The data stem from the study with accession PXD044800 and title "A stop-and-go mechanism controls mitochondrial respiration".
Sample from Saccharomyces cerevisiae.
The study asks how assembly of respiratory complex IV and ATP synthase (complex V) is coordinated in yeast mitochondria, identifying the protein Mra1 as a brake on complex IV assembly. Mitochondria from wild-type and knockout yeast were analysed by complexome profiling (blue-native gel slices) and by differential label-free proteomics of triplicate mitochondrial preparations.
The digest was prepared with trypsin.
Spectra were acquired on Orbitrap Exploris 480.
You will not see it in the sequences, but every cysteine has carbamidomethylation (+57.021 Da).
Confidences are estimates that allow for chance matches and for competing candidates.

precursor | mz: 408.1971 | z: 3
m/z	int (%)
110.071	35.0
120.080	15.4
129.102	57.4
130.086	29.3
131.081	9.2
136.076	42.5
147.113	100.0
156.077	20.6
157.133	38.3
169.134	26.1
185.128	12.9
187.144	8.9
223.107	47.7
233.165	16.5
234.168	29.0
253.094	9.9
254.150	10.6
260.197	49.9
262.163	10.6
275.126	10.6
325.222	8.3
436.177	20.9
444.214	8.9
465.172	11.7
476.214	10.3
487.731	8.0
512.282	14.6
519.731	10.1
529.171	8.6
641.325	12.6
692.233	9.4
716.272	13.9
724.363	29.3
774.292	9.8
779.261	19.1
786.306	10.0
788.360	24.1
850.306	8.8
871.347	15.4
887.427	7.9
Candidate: LASYM[Oxidation]EHDIK
P(correct): 99%
Modified residues: oxidation on M5 | Share of listed intensity explained: 62% | From protein: Acyl-coenzyme A oxidase (POX1, P13711) | Position in protein: 86-95 | Protein's organism: Saccharomyces cerevisiae
Peak assignments: 147.113 [y1 +K] | 260.197 [y2 +I] | 512.282 [y4 +HD] | 641.325 [y5 +E] | 788.360 [y6 +M[Oxidation]] | 476.214 [y7^2 +Y] | 519.731 [y8^2 +S] | 185.128 [b2 +LA] | 129.102 [y1-H2O] | 130.086 [y1-NH3] | 724.363 [y6-CH4SO] | 887.427 [y7-CH4SO] | 444.214 [y7-CH4SO^2] | 487.731 [y8-CH4SO^2] | 254.150 [b3-H2O] | 157.133 [a2] | 253.094 [internal HD] | 529.171 [internal M[Oxidation]EHD] | 110.071 [immonium H] | 136.076 [immonium Y]